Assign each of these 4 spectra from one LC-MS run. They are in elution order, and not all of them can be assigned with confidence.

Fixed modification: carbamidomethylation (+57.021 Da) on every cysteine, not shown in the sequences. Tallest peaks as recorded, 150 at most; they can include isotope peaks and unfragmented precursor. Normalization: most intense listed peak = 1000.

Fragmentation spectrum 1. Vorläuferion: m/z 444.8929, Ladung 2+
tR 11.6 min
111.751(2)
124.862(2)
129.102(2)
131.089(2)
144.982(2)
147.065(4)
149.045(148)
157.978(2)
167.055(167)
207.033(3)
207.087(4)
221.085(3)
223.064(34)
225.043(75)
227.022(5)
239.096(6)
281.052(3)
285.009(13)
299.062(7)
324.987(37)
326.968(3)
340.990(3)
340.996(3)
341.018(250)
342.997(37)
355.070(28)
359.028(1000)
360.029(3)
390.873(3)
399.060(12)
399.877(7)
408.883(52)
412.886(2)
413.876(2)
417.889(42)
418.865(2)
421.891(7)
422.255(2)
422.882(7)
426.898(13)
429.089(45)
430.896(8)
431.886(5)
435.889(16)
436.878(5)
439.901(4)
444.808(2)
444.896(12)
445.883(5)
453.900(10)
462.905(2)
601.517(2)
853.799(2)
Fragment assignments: no assignments
Best match: none found

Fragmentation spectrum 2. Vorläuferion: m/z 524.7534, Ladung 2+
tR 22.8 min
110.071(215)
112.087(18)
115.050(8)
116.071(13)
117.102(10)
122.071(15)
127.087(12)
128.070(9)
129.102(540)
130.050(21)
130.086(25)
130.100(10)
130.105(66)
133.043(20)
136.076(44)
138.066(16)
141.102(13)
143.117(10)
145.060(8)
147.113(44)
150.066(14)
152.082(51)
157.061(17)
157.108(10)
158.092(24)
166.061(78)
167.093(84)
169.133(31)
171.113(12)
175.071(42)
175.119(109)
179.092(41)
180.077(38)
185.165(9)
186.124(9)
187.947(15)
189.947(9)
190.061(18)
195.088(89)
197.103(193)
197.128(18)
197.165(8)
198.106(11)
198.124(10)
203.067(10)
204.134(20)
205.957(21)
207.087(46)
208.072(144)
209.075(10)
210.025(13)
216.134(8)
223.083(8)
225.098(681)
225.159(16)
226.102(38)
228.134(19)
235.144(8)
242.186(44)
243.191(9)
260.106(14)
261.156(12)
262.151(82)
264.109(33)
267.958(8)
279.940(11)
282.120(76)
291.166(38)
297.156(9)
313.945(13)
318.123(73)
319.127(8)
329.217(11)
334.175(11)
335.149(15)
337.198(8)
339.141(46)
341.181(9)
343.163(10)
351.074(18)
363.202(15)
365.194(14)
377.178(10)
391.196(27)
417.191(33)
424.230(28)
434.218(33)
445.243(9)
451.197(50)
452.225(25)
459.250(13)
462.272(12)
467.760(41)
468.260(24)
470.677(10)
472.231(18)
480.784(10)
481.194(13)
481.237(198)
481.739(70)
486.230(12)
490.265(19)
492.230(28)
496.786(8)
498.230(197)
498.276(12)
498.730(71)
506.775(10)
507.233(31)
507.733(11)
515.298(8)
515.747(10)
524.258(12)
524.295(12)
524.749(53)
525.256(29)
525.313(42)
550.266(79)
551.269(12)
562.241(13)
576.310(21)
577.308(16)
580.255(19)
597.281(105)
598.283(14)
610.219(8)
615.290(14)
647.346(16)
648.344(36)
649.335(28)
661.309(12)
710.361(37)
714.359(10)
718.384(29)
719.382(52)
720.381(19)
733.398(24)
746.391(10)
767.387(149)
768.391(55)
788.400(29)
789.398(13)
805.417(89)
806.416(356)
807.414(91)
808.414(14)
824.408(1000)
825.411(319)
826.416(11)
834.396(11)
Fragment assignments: 175.12 y1, 335.15 y2, 434.22 y3, 597.28 y4, 710.36 y5, 767.39 y6, 824.41 y7, 481.24 y8 2+, 225.10 b2, 282.12 b3, 339.14 b4, 452.23 b5, 615.29 b6, 714.36 b7, 157.11 y1-H2O, 158.09 y1-NH3, 318.12 y2-NH3, 417.19 y3-NH3, 580.26 y4-NH3, 207.09 b2-H2O, 264.11 b3-H2O, 197.10 a2, 424.23 a5, 515.75 prec-H2O 2+, 115.05 internal GG, 143.12 internal GI-CO, 167.09 internal HG-CO, 171.11 internal GI, 195.09 internal HG, 228.13 internal GGI, 260.11 internal VC, 334.18 internal GIY, 365.19 internal HGGI, 391.20 internal GGIY, 110.07 imm H, 112.09 imm R-NH3, 133.04 imm C(cam), 136.08 imm Y, 198.11 a2 iso1, 226.10 b2 iso1, 319.13 y2-NH3 iso1, 481.74 y8 2+ iso1, 598.28 y4 iso1, 768.39 y6 iso1, 825.41 y7 iso1, 826.42 y7 iso2
Best match: SHGGIYVCR (0.99)
Modifications: only the fixed ones | Elemental formula: C44H69N15O13S

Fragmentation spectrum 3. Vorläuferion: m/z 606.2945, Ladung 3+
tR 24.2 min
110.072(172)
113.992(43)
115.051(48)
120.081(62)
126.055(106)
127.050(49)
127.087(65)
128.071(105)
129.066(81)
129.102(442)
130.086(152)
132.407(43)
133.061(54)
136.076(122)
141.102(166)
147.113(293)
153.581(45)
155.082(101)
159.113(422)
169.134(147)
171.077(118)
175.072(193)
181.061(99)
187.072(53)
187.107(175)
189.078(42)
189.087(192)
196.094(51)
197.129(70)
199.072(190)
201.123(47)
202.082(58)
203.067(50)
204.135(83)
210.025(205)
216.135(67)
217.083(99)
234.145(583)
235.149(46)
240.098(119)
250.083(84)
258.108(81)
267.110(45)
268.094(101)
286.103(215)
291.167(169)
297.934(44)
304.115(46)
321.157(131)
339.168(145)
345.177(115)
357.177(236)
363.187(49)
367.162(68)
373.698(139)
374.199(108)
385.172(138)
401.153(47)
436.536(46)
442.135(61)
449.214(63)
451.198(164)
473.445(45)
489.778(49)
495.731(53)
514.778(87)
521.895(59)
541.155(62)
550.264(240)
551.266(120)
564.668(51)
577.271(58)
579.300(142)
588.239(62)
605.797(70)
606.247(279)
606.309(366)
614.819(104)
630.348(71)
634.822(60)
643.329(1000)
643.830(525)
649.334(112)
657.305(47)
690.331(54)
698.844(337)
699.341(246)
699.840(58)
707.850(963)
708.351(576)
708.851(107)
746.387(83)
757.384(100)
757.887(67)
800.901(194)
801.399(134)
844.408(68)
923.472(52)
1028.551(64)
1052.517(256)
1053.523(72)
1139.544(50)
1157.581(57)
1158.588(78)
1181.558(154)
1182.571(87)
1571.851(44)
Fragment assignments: 147.11 y1, 234.15 y2, 363.19 y3, 630.35 y6, 1028.55 y9, 514.78 y9 2+, 579.30 y10 2+, 614.82 y11 2+, 643.33 y12 2+, 707.85 y13 2+, 757.38 y14 2+, 800.90 y15 2+, 217.08 b2, 304.12 b3, 129.10 y1-H2O, 130.09 y1-NH3, 216.14 y2-H2O, 345.18 y3-H2O, 634.82 y12-NH3 2+, 698.84 y13-H2O 2+, 199.07 b2-H2O, 286.10 b3-H2O, 385.17 b4-H2O, 189.09 a2, 127.09 internal GP-CO, 129.07 internal GA, 155.08 internal GP, 159.11 internal SV-CO, 175.07 internal SS, 187.07 internal EG, 187.11 internal SV, 240.10 internal EGA-H2O, 258.11 internal EGA, 357.18 internal VEGA, 235.15 y2 iso1, 643.83 y12 2+ iso1, 699.34 y13-H2O 2+ iso1, 699.84 y13-H2O 2+ iso2, 708.35 y13 2+ iso1, 708.85 y13 2+ iso2, 757.89 y14 2+ iso1, 801.40 y15 2+ iso1
Best match: ESSVEGAENQRGPLESK (0.99)
Modifications: none | Elemental formula: C73H121N23O31

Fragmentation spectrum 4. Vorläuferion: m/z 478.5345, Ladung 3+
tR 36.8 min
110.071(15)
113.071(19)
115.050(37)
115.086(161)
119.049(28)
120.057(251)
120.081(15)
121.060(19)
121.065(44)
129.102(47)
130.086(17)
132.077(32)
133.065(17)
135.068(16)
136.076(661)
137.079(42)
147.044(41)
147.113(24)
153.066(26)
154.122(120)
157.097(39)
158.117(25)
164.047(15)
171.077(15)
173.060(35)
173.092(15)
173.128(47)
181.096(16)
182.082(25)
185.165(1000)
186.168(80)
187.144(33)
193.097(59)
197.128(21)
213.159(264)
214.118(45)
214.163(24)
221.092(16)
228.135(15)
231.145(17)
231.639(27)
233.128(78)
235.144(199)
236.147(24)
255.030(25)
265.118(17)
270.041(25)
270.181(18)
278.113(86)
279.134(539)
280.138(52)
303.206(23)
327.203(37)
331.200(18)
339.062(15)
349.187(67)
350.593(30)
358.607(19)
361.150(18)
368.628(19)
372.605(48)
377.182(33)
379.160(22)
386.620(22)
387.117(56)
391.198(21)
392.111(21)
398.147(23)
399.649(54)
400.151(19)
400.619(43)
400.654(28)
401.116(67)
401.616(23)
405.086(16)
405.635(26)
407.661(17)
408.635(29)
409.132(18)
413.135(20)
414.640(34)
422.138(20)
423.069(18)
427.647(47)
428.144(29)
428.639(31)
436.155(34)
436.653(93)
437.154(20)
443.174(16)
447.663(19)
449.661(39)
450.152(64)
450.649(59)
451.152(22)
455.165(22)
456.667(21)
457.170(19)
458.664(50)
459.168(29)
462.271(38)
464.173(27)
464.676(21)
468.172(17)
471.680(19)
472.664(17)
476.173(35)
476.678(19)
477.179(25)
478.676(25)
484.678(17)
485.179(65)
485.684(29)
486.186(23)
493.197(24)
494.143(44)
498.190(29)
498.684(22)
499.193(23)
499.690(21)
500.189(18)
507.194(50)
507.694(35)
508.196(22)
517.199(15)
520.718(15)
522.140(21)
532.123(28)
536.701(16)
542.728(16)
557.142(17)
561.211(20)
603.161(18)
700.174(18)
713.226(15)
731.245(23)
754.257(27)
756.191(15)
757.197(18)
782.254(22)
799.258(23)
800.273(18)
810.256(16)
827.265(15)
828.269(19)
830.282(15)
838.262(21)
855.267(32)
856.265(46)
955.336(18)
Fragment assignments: no assignments
Best match: no confident match

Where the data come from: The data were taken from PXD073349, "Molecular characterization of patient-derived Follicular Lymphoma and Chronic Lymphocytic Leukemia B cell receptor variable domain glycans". The biological source of the sample is Homo sapiens. Conditions of this sample: material: B cell receptor immunoglobulin (gel band); isotype: IgM. Protease: trypsin. The measurements were made on Orbitrap Exploris 480.